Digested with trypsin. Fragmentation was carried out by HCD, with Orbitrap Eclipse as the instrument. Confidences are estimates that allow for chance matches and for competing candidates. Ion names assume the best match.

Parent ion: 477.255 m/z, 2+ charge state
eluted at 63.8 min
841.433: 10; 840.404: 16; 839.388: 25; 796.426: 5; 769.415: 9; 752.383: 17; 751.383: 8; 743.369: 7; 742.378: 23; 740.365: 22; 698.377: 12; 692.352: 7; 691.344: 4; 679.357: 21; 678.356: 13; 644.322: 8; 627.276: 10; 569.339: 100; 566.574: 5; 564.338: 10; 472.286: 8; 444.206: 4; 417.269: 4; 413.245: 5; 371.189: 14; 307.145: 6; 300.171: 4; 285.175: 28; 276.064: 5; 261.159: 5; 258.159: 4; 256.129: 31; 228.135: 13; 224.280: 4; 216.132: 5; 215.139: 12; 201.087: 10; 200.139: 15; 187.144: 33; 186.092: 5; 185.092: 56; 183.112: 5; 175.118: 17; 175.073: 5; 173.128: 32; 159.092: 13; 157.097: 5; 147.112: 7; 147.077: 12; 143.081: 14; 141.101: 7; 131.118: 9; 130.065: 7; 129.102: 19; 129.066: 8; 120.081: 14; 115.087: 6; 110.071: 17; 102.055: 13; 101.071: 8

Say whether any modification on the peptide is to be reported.
Yes, modified as follows: acetylation on the N-terminus.

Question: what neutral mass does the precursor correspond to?
A neutral mass of 952.495 Da follows from (m/z − 1.00728) × 2.

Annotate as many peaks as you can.
175.12: y(1)
472.29: y(4)
569.34: y(5)
285.18: y(5)++
698.38: y(6)
769.42: y(7)
185.09: b(2)
256.13: b(3)
752.38: y(7)-NH3
157.10: a(2)
228.14: a(3)
102.06: immonium E

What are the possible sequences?
(ac)-AAAEPPSLR [99%]

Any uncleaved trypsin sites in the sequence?
Count: 0.